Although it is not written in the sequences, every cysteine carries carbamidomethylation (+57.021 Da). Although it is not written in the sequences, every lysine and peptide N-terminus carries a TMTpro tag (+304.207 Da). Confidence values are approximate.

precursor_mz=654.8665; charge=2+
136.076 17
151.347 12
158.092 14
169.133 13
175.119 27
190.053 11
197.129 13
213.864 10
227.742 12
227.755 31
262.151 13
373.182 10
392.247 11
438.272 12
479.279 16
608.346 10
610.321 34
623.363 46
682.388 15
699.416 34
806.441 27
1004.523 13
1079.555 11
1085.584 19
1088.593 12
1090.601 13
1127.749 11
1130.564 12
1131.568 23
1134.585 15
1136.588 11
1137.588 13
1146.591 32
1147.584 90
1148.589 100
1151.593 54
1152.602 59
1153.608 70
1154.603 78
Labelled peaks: y1-NH3 = 158.09, y1 = 175.12, y2 = 262.15, y3-NH3 = 373.18, b1 = 392.25, b2 = 479.28, b3 = 610.32, y6-NH3 = 682.39, y6 = 699.42, b5 = 806.44
Proposed peptides:
* SSMPVIQSR (99%)
Modified residues: only the fixed ones; Chemical formula: C49[13C]7H98N14[15N]2O17S; Mass error: -0.6 ppm; Cleavages seen: 6 of 8; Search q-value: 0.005; Source protein: Protein MMS22-like (MMS22L, Q6ZRQ5); Location: 337-345; Neutral mass: 1307.718 Da; Order not shown by the fragments: P4-V5, I6-Q7

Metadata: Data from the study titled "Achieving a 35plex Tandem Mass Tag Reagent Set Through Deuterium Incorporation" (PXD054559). Sampled organism(s): Homo sapiens. The peptides come from proteins digested with trypsin. Fragmented by HCD.